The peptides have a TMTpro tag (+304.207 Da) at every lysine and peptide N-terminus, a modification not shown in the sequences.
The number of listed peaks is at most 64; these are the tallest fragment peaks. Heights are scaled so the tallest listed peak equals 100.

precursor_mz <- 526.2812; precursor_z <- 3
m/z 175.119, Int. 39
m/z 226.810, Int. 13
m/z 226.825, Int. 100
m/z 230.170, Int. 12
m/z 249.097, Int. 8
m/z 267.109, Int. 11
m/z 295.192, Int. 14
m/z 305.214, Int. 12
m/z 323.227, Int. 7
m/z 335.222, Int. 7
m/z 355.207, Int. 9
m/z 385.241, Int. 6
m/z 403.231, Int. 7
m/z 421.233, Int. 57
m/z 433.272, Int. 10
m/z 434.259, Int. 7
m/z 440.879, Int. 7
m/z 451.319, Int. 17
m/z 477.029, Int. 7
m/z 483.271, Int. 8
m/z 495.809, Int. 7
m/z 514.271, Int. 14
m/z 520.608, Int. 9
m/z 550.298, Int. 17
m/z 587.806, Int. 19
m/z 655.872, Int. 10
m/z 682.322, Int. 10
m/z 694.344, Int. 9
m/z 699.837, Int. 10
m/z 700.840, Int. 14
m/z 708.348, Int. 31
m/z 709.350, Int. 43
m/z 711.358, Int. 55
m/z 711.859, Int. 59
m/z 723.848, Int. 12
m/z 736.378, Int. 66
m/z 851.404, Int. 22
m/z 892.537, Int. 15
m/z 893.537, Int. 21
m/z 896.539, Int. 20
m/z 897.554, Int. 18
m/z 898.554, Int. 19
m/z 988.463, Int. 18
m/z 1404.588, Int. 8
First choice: QRHDWFVER (confidence 0.99)
Modified residues: only the fixed ones
Formula: C65[13C]7H106N20[15N]2O18
Calculated mass: 1575.8231 Da
Matched intensity: 35%
Backbone bonds with an ion: 7 of 8
Neutral mass: 1575.822 Da
Interpreted peaks: y1 175.12, y3 403.23, y4 550.30, y5 736.38, y6 851.40, y7 988.46, b1 433.27, b2++ 295.19, b4++ 421.23, b5++ 514.27, b6++ 587.81, b3-NH3++ 355.21, precursor-NH3+++ 520.61, whole tag 305.21

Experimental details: Proteins were subjected to digestion with trypsin. For these measurements the instrument was Orbitrap Fusion Lumos.